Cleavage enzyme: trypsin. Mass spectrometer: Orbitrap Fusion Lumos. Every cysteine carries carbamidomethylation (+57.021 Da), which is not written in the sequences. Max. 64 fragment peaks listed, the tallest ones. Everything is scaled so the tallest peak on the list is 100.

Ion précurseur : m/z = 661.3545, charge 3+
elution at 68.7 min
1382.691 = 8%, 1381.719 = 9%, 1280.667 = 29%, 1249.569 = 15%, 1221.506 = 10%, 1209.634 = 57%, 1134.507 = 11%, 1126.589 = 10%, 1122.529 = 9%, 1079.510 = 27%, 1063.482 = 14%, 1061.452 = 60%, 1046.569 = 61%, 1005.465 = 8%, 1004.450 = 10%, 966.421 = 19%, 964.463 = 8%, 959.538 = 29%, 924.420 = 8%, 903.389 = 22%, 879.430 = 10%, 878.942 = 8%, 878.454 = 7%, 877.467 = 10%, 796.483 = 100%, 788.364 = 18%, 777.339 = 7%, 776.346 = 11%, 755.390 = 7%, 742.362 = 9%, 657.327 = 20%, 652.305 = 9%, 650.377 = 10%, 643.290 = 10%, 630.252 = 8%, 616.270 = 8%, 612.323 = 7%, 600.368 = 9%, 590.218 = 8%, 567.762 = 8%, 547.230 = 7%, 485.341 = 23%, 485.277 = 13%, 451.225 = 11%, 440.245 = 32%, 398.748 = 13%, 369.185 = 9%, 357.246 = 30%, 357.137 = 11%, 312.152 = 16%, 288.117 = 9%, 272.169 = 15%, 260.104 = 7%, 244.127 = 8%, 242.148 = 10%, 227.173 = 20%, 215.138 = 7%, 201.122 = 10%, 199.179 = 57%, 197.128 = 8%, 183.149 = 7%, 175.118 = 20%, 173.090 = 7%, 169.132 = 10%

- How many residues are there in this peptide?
  Number of residues: 18.

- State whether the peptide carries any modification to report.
  No, there is none to report.

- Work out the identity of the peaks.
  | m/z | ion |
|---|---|
| 357.25 | y3 +PIK |
| 485.34 | y4 +K |
| 600.37 | y5 +D |
| 796.48 | y7 +PV |
| 398.75 | y7²⁺ |
| 959.54 | y8 +Y |
| 1046.57 | y9 +S |
| 1209.63 | y10 +Y |
| 1280.67 | y11 +A |
| 1381.72 | y12 +T |
| 878.45 | y16²⁺ |
| 227.17 | b2 +LL |
| 1382.69 | b13 |
| 755.39 | b8-H2O |
| 1005.47 | b10-H2O |
| 199.18 | a2 |
| 169.13 | internal PV-CO |
| 173.09 | internal TA |
| 197.13 | internal PV |
| 215.14 | internal LT |
| 244.13 | internal DK |
| 288.12 | internal TAD |
| 312.15 | internal PVD |
| 440.25 | internal PVDK |
| 650.38 | internal PVDKPI |

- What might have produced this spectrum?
  LLTADSTAYSYPVDKPIK
Estimated confidence: very strong, 99%
Not ruled out: none close

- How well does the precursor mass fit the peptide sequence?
  The theoretical value, m/z 661.3542, yields a relative error of +0.4 ppm.

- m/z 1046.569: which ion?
  Peak m/z 1046.569 -> y9: the last 9 residues (SYPVDKPIK), charge 1+.